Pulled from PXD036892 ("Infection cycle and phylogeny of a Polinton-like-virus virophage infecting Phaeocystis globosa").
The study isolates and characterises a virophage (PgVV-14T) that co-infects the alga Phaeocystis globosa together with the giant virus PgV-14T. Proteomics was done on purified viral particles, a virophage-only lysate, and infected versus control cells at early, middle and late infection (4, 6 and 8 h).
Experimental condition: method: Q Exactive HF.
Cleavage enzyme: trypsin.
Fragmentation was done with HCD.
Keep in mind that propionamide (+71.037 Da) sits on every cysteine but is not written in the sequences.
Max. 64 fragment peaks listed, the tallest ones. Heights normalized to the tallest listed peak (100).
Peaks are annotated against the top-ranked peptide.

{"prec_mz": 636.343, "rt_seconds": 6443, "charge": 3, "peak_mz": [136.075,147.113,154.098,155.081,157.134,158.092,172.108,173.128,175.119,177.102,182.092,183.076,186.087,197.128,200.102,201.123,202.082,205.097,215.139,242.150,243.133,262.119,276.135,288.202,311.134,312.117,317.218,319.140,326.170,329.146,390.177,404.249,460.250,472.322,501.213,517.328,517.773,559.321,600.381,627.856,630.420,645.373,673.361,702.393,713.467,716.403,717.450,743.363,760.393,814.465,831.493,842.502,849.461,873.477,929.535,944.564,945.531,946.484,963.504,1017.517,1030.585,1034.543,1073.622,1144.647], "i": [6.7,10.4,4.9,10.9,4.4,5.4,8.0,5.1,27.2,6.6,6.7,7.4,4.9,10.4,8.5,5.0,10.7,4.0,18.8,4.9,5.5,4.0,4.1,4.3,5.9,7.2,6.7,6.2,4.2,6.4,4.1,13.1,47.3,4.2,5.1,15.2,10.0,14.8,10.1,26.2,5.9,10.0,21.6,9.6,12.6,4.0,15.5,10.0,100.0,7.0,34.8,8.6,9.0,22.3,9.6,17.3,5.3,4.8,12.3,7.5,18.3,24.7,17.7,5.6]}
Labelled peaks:
m/z 158.092: y1-17
m/z 173.128: internal-IS-28
m/z 175.119: y1
m/z 177.102: internal-GF-28
m/z 186.087: internal-QG
m/z 201.123: internal-IS
m/z 202.082: internal-SN
m/z 205.097: internal-GF
m/z 242.150: internal-QI
m/z 262.119: internal-FN
m/z 276.135: internal-FQ
m/z 319.140: internal-GFN
m/z 390.177: internal-GFNA
m/z 460.250: y4
m/z 517.773: b9^2+
m/z 559.321: y5
m/z 645.373: b5
m/z 673.361: y6
m/z 702.393: b6
m/z 743.363: y7-17
m/z 760.393: y7
m/z 849.461: b7
m/z 873.477: y8
m/z 946.484: b8-17
m/z 963.504: b8
m/z 1017.517: b9-17
m/z 1034.543: b9
Peptide: KFQIQGFNAISNVGLDR 0.99
Molecular formula: C85H135N25O25 | Calculated monoisotopic mass: 1906.0061 Da | Bonds covered: 10 of 16 | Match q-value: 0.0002